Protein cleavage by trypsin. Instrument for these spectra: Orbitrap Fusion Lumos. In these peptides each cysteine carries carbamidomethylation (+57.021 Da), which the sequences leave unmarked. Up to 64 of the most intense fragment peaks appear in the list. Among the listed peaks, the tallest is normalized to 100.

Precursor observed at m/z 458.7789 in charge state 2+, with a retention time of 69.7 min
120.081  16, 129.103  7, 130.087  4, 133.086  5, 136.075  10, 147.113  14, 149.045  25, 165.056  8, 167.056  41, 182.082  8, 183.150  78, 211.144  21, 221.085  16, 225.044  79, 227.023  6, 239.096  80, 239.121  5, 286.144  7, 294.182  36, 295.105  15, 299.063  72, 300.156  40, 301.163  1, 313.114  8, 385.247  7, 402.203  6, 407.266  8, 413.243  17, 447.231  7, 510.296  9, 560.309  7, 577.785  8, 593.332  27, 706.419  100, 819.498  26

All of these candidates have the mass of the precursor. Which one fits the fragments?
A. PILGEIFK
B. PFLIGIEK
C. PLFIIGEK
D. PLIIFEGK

A fits best. Compare the matched b and y ions: 8 for A, 2 for B, 4 for C and 5 for D.

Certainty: confident
Explained peaks:
F immonium 120.081
y1-H2O 129.103
y1-NH3 130.087
y1 147.113
a2 183.150
b2 211.144
y2 294.182
internal LGE 300.156
y3 407.266
internal ILGE 413.243
b5 510.296
y5 593.332
y6 706.419
y7 819.498